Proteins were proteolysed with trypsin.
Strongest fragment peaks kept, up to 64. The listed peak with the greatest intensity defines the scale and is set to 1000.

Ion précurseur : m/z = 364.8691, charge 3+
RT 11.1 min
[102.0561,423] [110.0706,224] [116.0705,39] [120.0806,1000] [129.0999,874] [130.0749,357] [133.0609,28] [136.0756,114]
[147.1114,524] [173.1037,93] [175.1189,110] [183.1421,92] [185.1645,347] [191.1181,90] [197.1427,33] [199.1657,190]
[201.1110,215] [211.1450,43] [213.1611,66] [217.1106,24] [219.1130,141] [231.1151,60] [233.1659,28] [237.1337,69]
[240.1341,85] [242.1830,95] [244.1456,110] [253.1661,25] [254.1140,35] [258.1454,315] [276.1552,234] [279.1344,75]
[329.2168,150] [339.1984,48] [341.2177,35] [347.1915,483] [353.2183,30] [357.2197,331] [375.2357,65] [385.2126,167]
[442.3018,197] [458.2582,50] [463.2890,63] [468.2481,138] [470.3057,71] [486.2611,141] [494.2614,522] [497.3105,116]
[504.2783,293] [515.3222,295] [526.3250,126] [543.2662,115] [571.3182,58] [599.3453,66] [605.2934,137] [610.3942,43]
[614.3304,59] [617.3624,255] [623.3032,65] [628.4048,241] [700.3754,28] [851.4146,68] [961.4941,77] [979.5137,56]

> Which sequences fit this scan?
#1 LKDIEFAEK | 0.99

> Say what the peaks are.
immonium E 102.0561, immonium F 120.0806, y1 147.1114, b2 242.1830, y2-H2O 258.1454, y2 276.1552, a3 329.2168, b3-H2O 339.1984, y3 347.1915, b3 357.2197, a4 442.3018, b4 470.3057, y4 494.2614, b5 599.3453, y5-H2O 605.2934, y5 623.3032, y7 851.4146, y8-H2O 961.4941, y8 979.5137

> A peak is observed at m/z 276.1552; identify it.
The peak at m/z 276.1552 is assigned to y2, which represents the last 2 residues (EK), charge 1+.

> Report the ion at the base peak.
For m/z 120.0806, the assignment is immonium F: the immonium ion of phenylalanine.